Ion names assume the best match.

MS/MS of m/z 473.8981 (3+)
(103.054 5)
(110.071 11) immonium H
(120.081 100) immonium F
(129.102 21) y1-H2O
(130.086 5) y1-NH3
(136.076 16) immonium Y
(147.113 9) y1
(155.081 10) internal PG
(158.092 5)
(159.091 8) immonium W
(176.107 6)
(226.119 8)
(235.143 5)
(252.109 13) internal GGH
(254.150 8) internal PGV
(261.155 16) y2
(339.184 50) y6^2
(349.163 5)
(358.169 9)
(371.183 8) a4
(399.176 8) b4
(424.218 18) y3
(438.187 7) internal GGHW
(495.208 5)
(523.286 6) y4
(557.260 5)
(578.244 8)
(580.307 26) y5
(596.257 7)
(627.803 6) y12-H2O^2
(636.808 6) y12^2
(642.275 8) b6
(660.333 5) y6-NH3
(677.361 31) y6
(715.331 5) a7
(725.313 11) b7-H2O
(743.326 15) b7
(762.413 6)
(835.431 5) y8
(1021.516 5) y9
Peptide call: FGGHWGTPGVYNK - near certain, 99%
PTMs: none; Chemical formula: C67H90N18O17; Intensity explained: 86%; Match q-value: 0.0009; Measured neutral mass: 1418.672 Da; Peptide ends: one end was not made by the enzyme; Order taken from the database: G2-H4

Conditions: Recorded for this sample: organism: Synechococcus; treatment: cyanophage infection. Cleaved with trypsin. Fragmentation by HCD; spectra measured on Q Exactive.